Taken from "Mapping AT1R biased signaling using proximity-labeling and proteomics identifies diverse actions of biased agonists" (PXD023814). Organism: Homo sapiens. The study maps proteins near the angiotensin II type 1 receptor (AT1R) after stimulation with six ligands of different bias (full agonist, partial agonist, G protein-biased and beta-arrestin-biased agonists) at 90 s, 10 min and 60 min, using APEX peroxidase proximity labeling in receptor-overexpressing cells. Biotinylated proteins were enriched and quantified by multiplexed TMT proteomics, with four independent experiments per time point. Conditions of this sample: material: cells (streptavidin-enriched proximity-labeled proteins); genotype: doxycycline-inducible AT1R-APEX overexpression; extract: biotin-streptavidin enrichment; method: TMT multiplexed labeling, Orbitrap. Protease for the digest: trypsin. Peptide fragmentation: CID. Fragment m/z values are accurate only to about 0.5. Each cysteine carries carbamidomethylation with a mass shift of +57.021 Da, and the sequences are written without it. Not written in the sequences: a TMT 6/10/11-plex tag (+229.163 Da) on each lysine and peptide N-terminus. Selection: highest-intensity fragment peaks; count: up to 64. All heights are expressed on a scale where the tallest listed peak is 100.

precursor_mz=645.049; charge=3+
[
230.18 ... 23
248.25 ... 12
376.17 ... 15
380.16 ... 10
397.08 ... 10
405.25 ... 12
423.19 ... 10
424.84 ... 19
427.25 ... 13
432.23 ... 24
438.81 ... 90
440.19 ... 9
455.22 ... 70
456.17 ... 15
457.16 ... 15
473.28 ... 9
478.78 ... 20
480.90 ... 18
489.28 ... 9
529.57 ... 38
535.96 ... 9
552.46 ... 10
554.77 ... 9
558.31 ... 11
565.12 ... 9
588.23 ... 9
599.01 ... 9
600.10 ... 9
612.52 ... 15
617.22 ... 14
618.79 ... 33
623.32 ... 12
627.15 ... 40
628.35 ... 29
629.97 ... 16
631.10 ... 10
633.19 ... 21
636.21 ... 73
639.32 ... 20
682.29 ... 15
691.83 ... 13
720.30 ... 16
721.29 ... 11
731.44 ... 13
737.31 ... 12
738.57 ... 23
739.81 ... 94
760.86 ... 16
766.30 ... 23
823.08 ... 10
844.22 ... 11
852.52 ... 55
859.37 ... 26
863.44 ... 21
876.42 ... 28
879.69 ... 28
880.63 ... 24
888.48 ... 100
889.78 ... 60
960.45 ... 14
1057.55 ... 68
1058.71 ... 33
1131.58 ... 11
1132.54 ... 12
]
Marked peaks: 457.16 [y4] | 766.30 [y7] | 863.44 [y8] | 432.23 [y8++] | 960.45 [y9] | 480.90 [y9++] | 1057.55 [y10] | 529.57 [y10++] | 691.83 [y13++] | 739.81 [y14++] | 455.22 [b2] | 720.30 [b5] | 876.42 [b6] | 438.81 [b6++] | 535.96 [b8++] | 823.08 [b14++] | 440.19 [y4-NH3] | 427.25 [a2] | 639.32 [precursor-H2O+++] | 456.17 [b2 M+1] | 1058.71 [y10 M+1]
Likeliest peptide: PQPPARPPPPVLPANR
Match confidence: 99%
Alternative assignments: none in contention
Monoisotopic mass: 1932.1260 Da | Share of listed intensity explained: 42% | From protein: Programmed cell death 6-interacting protein (PDCD6IP, Q8WUM4) | Position in protein: 752-767 | Observed mass: 1932.125 Da | Residues whose order the peaks leave open: P1-Q2, P4-A5, P10-L12, P13-A14, N15-R16